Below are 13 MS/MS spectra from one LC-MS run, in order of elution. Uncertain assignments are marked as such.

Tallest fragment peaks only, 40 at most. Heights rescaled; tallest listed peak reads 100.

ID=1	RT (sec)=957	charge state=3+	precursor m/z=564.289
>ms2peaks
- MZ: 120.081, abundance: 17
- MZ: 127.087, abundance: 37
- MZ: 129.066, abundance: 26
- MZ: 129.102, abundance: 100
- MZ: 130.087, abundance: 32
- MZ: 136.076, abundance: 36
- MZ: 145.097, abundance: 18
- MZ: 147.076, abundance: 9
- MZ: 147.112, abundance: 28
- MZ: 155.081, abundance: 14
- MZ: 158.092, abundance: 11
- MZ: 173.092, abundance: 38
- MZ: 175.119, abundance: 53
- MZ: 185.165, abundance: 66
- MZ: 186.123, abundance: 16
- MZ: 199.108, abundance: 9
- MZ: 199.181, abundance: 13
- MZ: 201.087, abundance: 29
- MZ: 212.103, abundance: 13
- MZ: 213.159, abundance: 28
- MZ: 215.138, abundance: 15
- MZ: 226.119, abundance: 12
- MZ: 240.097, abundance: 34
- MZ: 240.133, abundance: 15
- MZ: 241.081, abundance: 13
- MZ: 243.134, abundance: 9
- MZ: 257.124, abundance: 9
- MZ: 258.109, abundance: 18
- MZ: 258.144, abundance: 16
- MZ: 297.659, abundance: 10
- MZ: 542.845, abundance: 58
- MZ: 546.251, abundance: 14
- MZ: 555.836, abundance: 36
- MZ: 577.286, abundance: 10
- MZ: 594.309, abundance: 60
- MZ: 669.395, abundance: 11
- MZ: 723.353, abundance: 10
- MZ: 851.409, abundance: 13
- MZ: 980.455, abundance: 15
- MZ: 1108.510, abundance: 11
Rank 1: VLLEQQEQEPQH(+57.02)R
Estimated probability: 0.70
Fragment annotation: y1+ +R 175.119, y4+ +PQH(+57.02) 594.309, y4++ 297.659, y5+ +E 723.353, y6+ +Q 851.409, y7+ +E 980.455, y8+ +Q 1108.510, b2+ +VL 213.159, y1-NH3+ 158.092, y4-NH3+ 577.286, y8-NH3++ 546.251, a2+ 185.165

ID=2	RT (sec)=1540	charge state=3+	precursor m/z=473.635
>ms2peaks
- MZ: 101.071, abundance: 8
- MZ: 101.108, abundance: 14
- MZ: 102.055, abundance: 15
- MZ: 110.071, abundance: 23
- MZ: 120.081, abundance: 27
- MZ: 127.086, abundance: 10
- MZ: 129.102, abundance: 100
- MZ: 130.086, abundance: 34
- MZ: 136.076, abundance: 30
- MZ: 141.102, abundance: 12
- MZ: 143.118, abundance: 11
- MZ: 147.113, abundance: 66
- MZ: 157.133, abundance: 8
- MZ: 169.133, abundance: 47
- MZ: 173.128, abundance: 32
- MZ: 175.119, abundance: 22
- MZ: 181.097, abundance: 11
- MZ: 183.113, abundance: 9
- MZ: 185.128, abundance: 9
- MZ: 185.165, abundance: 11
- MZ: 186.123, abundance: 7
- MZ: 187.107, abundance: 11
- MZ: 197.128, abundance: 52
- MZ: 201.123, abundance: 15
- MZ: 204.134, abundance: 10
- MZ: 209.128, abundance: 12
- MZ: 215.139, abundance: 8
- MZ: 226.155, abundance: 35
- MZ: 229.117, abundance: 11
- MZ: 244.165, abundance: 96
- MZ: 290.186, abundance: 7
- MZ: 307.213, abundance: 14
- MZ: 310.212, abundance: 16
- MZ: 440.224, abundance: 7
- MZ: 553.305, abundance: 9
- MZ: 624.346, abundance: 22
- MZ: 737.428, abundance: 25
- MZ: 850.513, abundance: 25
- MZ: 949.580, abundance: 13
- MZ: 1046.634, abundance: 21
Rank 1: KPVILALARPDPK isolated at M+1
Estimated probability: 0.55
Fragment annotation: y1+ +K 147.113, y2+ +P 244.165, b2+ +KP 226.155, y1-H2O+ 129.102, y1-NH3+ 130.086, b2-NH3+ 209.128, b3-H2O+ 307.213, a1+ 101.108, PVI internal 310.212, ARPD internal 440.224

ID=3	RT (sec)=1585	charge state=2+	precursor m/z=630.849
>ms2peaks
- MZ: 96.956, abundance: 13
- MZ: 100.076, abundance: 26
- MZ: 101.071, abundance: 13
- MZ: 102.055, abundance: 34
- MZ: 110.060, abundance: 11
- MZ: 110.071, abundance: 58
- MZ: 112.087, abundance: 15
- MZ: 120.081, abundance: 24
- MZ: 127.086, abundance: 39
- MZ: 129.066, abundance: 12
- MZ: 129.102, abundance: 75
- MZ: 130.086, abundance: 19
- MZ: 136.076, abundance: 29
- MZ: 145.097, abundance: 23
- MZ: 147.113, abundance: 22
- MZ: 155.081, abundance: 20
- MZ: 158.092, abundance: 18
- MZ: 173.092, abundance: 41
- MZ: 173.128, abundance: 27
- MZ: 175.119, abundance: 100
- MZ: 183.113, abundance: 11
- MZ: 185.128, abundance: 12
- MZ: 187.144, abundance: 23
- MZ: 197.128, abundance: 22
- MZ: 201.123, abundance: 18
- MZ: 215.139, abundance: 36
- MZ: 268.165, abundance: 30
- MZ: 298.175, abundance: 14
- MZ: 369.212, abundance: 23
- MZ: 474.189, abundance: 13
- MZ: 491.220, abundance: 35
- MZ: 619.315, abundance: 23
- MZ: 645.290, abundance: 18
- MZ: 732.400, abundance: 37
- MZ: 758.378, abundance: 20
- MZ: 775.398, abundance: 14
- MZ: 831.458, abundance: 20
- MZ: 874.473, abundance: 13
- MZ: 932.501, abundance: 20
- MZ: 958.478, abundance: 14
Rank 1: unknown

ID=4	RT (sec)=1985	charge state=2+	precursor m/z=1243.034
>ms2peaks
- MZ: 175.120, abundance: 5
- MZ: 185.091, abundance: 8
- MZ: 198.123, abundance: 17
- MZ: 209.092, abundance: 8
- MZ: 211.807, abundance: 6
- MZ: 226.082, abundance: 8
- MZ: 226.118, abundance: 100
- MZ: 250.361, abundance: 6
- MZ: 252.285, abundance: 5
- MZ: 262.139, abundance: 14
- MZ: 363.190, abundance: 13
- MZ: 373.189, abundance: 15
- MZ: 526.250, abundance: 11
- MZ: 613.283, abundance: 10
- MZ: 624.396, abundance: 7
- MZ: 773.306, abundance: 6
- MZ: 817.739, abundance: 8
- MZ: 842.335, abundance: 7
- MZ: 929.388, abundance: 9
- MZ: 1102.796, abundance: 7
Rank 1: FTPQFSTTETSSNQSNDSYTDK
Estimated probability: 0.60
Fragment annotation: y2+ +DK 262.139, y3+ +T 363.190, y4+ +Y 526.250, y5+ +S 613.283, y8+ +SND 929.388, PQF internal 373.189

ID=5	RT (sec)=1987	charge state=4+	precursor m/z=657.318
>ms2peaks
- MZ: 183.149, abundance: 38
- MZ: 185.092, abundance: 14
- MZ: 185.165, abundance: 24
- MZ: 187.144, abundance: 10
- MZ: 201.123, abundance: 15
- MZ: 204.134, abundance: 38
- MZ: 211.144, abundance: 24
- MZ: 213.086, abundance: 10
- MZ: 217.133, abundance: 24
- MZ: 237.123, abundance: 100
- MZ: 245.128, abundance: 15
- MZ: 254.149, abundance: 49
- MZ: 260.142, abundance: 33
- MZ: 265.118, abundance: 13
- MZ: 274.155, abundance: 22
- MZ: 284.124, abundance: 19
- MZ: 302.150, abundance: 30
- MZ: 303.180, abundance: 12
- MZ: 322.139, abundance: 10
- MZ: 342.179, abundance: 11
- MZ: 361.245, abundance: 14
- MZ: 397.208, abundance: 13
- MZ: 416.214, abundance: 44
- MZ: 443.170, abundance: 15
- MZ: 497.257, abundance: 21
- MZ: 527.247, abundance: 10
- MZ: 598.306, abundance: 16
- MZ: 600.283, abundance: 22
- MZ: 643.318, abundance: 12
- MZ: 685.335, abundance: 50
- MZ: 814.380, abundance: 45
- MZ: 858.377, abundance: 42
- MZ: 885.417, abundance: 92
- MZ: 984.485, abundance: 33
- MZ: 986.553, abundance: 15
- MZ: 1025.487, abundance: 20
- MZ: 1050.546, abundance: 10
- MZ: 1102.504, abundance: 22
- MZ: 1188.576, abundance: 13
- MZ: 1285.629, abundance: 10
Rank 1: ATVIWTHNDGTGSPGFVAESTGHQR isolated at M+1
Estimated probability: 0.90
Stretches of unproven order: A1-S13, G15-F16, G22-H23, Q24-R25
Fragment annotation: y2+ +QR 303.180, y4+ +GH 497.257, y5+ +T 598.306, y6+ +S 685.335, y7+ +E 814.380, y8+ +A 885.417, y9+ +V 984.485, y11+ +GF 1188.576, y12+ +P 1285.629, y12++ 643.318, b3-H2O+ 254.149, PGF internal 302.150

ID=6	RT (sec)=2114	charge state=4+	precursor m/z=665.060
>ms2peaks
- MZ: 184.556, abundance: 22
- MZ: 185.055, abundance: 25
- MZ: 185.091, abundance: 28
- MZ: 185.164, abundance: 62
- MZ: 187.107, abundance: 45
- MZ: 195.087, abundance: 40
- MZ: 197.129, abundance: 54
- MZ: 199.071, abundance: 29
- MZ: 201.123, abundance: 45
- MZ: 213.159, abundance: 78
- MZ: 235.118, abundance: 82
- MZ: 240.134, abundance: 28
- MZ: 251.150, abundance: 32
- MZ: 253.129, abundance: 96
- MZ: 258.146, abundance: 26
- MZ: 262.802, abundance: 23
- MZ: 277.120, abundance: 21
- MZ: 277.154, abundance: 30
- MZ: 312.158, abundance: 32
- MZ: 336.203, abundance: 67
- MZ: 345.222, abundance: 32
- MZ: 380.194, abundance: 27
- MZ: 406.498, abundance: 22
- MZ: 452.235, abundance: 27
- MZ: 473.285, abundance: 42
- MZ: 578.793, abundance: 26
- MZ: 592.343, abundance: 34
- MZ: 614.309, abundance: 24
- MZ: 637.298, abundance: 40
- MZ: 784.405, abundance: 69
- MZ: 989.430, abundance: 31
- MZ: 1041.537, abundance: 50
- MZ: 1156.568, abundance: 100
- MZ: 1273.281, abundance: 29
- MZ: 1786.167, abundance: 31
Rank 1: VVHGDEFEYNDPVDGSISSHQGIR
Estimated probability: 0.90
Stretches of unproven order: V1-H3, G4-E6, F7-V13, G15-I17, S18-H20, G22-R24
Fragment annotation: y3+ +GIR 345.222, y4+ +Q 473.285, y7+ +SSH 784.405, y10+ +GSI 1041.537, y11+ +D 1156.568, y11++ 578.793, b3+ +VVH 336.203, b6+ +GDE 637.298, GSI-H2O internal 240.134, GSI internal 258.146, DPV internal 312.158

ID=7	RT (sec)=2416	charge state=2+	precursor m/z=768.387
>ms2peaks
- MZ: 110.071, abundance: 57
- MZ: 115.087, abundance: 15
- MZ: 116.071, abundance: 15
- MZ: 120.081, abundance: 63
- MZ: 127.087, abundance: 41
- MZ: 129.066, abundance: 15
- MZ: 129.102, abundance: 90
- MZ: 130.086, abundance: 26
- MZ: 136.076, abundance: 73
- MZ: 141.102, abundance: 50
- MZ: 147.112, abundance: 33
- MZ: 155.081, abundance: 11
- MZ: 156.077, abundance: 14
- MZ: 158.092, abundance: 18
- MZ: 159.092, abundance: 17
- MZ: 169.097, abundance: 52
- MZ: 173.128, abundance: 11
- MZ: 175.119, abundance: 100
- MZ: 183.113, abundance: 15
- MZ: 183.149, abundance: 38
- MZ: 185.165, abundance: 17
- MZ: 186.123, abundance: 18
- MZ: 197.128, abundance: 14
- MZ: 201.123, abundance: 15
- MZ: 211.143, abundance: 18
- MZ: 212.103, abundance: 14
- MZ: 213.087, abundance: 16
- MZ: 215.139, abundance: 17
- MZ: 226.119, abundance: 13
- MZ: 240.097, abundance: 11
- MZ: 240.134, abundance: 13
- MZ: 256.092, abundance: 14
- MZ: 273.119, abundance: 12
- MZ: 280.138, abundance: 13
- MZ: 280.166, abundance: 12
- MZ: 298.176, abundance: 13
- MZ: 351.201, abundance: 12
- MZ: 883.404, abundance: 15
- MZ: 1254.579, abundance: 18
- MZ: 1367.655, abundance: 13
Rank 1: APLSANVSE(+14.02)SYLDR
Estimated probability: 0.25
Lower-ranked matches: APLSANVSESYLD(+14.02)R 0.10
Fragment annotation, assuming the first: y1+ +R 175.119, y7+ 883.404, y11+ 1254.579, y12+ +L 1367.655, b2+ +AP 169.097, y1-NH3+ 158.092, y2-NH3+ 273.119, b4-H2O+ 351.201, a2+ 141.102, immonium Y 136.076

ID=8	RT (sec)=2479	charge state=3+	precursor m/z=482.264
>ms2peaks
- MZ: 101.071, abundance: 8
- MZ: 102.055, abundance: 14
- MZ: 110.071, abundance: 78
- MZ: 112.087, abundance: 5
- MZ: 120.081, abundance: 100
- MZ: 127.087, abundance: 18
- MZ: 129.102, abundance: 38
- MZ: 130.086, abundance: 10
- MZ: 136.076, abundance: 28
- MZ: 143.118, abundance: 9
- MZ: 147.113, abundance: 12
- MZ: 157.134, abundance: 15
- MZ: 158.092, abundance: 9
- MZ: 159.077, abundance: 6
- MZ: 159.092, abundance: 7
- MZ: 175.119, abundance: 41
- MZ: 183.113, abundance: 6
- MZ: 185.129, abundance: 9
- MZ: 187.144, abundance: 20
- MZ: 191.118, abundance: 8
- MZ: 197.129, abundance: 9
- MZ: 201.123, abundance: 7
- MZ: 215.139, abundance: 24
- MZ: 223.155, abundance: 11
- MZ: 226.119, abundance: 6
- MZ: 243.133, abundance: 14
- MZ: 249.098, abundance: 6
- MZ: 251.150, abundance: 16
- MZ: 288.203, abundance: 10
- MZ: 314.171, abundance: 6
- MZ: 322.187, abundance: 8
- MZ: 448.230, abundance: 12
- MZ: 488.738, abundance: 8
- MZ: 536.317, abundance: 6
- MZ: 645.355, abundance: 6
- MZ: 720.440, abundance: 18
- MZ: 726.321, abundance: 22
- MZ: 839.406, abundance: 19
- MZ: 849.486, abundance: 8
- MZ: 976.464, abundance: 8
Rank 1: IK(+43.01)ALHLYDC(+57.02)LR
Estimated probability: 0.80
Lower-ranked matches: (+43.01)-IKALHLYDC(+57.02)LR 0.10
Fragment annotation, assuming the first: y1+ +R 175.119, y2+ +L 288.203, y3+ +C(+57.02) 448.230, y5+ +YD 726.321, y6+ +L 839.406, y7+ +H 976.464, y7++ 488.738, y1-NH3+ 158.092, ALH internal 322.187, immonium H 110.071, immonium R-NH3 112.087, immonium Y 136.076

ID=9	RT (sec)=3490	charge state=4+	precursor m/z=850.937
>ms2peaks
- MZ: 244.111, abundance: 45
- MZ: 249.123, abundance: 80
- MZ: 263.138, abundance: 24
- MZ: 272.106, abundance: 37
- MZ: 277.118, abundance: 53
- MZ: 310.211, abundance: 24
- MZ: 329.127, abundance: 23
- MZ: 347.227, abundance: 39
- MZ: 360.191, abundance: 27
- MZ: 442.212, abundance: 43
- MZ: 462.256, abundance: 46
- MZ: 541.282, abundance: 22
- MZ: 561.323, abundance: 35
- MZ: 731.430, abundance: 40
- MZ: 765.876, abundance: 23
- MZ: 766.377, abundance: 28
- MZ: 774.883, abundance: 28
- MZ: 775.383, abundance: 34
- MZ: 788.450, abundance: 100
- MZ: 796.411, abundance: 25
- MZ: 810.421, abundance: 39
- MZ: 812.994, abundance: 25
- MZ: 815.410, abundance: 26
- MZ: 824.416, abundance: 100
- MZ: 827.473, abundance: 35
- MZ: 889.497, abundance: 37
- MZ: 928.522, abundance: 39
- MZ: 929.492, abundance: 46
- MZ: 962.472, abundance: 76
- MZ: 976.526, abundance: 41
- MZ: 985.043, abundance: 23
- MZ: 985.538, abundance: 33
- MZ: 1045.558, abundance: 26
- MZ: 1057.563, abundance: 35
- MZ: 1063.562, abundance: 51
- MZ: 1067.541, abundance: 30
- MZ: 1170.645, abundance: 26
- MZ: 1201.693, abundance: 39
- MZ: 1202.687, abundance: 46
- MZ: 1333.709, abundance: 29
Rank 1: FEPC(+57.02)GLIQLQGM(+15.99)RYGVVPIC(+57.02)SSTGGLVDTVK isolated at M+3
Estimated probability: 0.80
Fragment annotation: y3+ +TVK 347.227, y4+ +D 462.256, y5+ +V 561.323, y7+ +GL 731.430, y8+ +G 788.450, y9+ +T 889.497, y10+ +S 976.526, y11+ +S 1063.562, b2+ +FE 277.118, y11-H2O+ 1045.558, a2+ 249.123, VPI internal 310.211, PC(+57.02)GLI internal 541.282

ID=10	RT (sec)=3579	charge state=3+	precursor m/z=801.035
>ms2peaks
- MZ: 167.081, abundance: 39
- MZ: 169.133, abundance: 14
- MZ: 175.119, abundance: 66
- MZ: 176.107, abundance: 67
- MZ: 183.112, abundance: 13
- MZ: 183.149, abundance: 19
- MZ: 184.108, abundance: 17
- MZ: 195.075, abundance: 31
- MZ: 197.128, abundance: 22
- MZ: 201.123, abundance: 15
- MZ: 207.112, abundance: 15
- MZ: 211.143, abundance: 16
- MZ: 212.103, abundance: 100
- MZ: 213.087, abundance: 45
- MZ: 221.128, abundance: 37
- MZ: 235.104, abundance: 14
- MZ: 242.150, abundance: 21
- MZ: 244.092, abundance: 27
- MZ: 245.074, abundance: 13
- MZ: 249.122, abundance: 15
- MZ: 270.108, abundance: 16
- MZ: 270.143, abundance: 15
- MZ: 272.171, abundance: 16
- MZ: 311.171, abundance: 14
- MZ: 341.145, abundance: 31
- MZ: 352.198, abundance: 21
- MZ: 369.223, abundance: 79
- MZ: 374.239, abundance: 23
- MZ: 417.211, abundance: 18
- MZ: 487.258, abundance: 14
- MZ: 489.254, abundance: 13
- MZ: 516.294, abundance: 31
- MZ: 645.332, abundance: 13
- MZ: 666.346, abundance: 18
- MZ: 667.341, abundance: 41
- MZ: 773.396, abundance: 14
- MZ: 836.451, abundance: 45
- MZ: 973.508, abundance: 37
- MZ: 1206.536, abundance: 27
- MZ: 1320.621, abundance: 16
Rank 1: FTPNEFDSFDEVHGLYEGGIK
Estimated probability: 0.90
Termini: one end was not made by the enzyme | Stretches of unproven order: F1-T2, P3-V12, G14-L15, Y16-E17, G18-K21
Fragment annotation: y4+ 374.239, y6+ +YE 666.346, y8+ +GL 836.451, y9+ +H 973.508, y9++ 487.258, b2+ +FT 249.122, a2+ 221.128

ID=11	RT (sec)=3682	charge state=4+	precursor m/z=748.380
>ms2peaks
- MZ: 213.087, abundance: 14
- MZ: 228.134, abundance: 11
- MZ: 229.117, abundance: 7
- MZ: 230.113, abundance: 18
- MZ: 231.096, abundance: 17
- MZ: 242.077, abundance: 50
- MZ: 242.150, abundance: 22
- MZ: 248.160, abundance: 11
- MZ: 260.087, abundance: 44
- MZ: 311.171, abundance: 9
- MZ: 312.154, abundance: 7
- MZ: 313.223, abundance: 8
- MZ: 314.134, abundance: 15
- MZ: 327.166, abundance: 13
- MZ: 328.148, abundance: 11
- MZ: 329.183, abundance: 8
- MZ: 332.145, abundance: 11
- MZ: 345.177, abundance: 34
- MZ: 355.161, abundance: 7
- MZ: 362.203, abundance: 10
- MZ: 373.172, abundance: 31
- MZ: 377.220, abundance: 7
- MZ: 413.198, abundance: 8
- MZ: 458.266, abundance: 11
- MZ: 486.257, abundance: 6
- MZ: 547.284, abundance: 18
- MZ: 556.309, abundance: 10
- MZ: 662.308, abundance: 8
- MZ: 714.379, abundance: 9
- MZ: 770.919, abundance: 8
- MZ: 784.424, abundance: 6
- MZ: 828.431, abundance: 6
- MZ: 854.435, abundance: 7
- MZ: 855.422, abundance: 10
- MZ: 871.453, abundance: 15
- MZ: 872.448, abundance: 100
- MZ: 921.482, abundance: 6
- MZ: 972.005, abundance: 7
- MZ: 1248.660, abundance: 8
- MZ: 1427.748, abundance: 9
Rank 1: none found

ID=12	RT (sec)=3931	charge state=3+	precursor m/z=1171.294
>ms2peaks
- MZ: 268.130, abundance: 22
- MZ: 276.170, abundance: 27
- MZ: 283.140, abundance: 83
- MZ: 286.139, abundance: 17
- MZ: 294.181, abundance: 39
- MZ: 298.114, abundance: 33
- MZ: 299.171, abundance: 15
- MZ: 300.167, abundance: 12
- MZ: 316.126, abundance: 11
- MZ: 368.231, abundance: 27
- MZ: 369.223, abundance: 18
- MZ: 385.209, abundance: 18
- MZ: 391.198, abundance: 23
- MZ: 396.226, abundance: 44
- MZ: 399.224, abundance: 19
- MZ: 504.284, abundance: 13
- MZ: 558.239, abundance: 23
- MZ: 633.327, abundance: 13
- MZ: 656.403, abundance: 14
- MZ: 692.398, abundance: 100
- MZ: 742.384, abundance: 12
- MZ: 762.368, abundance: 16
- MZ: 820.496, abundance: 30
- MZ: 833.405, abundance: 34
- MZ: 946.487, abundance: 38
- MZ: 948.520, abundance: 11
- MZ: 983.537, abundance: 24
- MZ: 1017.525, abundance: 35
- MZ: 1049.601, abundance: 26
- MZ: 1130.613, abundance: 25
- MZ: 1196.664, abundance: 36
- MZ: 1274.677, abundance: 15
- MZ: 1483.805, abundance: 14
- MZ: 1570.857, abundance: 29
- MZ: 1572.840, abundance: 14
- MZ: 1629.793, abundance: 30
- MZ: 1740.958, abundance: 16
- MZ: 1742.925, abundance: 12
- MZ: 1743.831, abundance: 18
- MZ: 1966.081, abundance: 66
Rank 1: FKDLEEAIALNNSVPQGLSSSIFTQKPSTIFK isolated at M+2
Estimated probability: 0.95
Stretches of unproven order: F1-K2, N11-V14, P15-Q16, G17-L18, S20-I22, T24-Q25, P27-I30, F31-K32
Fragment annotation: y2+ +FK 294.181, y6+ 692.398, y7+ +K 820.496, y9+ +TQ 1049.601, y10+ +F 1196.664, y13+ +SSI 1483.805, y14+ +S 1570.857, y16+ +GL 1740.958, y18+ +PQ 1966.081, y18++ 983.537, b2+ +FK 276.170, b3+ +D 391.198, b4+ +L 504.284, b5+ +E 633.327, b6+ +E 762.368, b7+ +A 833.405, b8+ +I 946.487, b9+ +A 1017.525, b10+ +L 1130.613, PST-H2O internal 268.130, PQG internal 283.140, PST internal 286.139, NNS-H2O internal 298.114, ALN internal 299.171, NNS internal 316.126, EAIA internal 385.209, PQGL internal 396.226, PSTI internal 399.224

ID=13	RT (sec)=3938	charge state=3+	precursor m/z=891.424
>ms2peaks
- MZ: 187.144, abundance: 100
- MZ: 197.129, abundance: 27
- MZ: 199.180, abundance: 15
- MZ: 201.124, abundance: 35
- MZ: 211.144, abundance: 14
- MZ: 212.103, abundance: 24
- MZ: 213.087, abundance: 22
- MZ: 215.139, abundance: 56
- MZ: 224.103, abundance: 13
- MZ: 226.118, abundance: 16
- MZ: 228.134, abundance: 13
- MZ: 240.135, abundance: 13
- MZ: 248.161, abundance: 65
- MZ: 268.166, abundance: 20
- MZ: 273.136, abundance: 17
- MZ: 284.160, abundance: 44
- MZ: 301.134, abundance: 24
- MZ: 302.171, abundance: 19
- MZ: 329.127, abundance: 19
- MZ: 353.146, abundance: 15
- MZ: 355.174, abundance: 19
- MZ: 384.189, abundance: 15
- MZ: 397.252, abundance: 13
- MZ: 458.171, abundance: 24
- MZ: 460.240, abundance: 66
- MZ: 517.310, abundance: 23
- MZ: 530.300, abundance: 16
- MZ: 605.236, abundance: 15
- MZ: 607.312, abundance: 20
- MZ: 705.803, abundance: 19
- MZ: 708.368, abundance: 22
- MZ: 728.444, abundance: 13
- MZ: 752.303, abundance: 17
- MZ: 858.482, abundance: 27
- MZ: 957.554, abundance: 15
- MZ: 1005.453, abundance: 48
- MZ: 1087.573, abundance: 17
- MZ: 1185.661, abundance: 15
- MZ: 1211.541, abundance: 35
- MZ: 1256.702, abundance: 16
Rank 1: YPIGVSSEGDITELPGC(+71.04)EFFPDTK
Estimated probability: 0.35
Fragment annotation: y2+ +TK 248.161, y4+ +PD 460.240, y5+ +F 607.312, y10+ 1211.541, b5+ 530.300, b10+ 1005.453, PIG internal 268.166, PGC(+71.04) internal 329.127, PGC(+71.04)E internal 458.171, PGC(+71.04)EF internal 605.236, PGC(+71.04)EFF internal 752.303

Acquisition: enzyme=trypsin. The fragments were produced by HCD.